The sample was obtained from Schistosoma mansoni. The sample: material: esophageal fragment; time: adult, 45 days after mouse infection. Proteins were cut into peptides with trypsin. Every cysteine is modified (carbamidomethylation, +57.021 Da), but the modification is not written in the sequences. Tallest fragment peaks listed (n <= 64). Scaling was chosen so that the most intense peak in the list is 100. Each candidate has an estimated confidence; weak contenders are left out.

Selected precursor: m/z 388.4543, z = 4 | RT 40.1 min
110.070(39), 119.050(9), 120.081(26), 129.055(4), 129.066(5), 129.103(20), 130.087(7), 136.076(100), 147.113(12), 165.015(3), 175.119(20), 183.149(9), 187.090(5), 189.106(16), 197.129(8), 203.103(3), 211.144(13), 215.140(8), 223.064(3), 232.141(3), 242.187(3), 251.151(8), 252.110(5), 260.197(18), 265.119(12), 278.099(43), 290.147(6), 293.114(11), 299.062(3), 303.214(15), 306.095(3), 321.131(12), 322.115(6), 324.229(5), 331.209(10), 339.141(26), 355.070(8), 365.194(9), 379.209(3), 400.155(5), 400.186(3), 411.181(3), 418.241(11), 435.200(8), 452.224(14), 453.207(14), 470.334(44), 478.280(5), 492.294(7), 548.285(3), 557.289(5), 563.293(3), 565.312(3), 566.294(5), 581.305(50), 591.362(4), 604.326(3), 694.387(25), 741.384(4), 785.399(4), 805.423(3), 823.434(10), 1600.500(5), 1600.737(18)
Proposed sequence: SNHLIYEIYDRK - confident
Modifications: none; Error: -0.5 ppm; Matched intensity: 53%; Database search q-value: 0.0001; Source protein: Putative dynactin subunit (A0A3Q0KGS9); Position in protein: 196-207; Taxon: Schistosoma mansoni
Fragment matches: 147.113 = y1, 303.214 = y2, 418.241 = y3, 581.305 = y4, 694.387 = y5, 823.434 = y6, 339.141 = b3, 452.224 = b4, 565.312 = b5, 129.103 = y1-H2O, 130.087 = y1-NH3, 563.293 = y4-H2O, 805.423 = y6-H2O, 321.131 = b3-H2O, 322.115 = b3-NH3, 435.200 = b4-NH3, 548.285 = b5-NH3, 251.151 = int(HL), 252.110 = int(NH), 265.119 = int(YE-CO), 293.114 = int(YE), 365.194 = int(NHL), 478.280 = int(NHLI), 110.070 = imm. H, 136.076 = imm. Y